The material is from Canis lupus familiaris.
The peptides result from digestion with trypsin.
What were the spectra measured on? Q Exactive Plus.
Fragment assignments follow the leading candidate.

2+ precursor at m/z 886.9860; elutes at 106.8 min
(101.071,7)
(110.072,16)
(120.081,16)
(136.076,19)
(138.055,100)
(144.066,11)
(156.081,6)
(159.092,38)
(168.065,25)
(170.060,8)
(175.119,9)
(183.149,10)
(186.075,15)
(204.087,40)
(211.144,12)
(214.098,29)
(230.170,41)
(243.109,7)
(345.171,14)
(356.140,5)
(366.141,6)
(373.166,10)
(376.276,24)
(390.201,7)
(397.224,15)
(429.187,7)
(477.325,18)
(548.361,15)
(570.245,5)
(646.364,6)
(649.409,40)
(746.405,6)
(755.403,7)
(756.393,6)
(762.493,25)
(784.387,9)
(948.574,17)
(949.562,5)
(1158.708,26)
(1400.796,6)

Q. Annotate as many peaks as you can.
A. 376.28 (y1); 477.33 (y2); 548.36 (y3); 649.41 (y4); 762.49 (y5); 948.57 (y6); 1158.71 (y8); 373.17 (b2); 345.17 (a2); 243.11 (internal GGQ); 397.22 (internal PLW); 429.19 (internal WGGQ); 101.07 (imm(Q)); 159.09 (imm(W)); 230.17 (tag ion)

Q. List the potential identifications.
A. WWGGQPLWITATK[+229.1629]
Confidence: 0.99

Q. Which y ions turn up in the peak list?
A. y1, y2, y3, y4, y5, y6 and y8.

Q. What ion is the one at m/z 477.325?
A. Identity of m/z 477.325: y2 - the last 2 residues (TK), charge 1+.

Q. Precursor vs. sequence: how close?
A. m/z (calc) = 886.9879; error = -2.2 ppm.